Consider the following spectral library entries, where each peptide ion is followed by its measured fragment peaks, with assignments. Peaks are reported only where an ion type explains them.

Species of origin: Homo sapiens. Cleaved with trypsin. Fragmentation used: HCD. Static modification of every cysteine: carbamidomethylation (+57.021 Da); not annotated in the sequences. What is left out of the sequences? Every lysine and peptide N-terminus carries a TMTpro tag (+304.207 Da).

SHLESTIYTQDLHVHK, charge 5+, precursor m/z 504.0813
110.071 = 62.6 (immonium H)
136.075 = 100.0 (immonium Y)
265.156 = 20.2 (b2++)
305.215 = 16.1 (whole tag)
321.699 = 18.3 (b3++)
386.219 = 66.1 (b4++)
420.730 = 23.7 (b5-H2O++)
429.736 = 25.5 (b5++)
451.320 = 33.5 (y1+)
471.253 = 63.8 (b6-H2O++)
480.259 = 15.8 (b6++)
526.811 = 12.1 (y6++)
529.305 = 30.4 (b2+)
582.328 = 13.8 (y7-NH3++)
588.378 = 50.2 (y2+)
590.842 = 10.7 (y7++)
641.364 = 13.9 (y8++)
687.447 = 15.2 (y3+)
Confidence in the match: 99%

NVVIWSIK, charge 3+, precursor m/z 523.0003
159.091 = 96.4 (immonium W)
274.118 = 2.9 (internal WS)
305.214 = 6.0 (whole tag)
419.258 = 37.7 (b1+)
451.321 = 71.0 (y1+)
490.331 = 17.1 (a2+)
518.326 = 93.6 (b2+)
564.405 = 30.2 (y2+)
589.400 = 9.9 (a3+)
617.395 = 100.0 (b3+)
633.425 = 2.7 (y3-H2O+)
651.437 = 42.7 (y3+)
702.487 = 4.7 (a4+)
730.478 = 52.4 (b4+)
837.514 = 11.8 (y4+)
985.578 = 3.4 (b6-H2O+)
Confidence in the match: 99%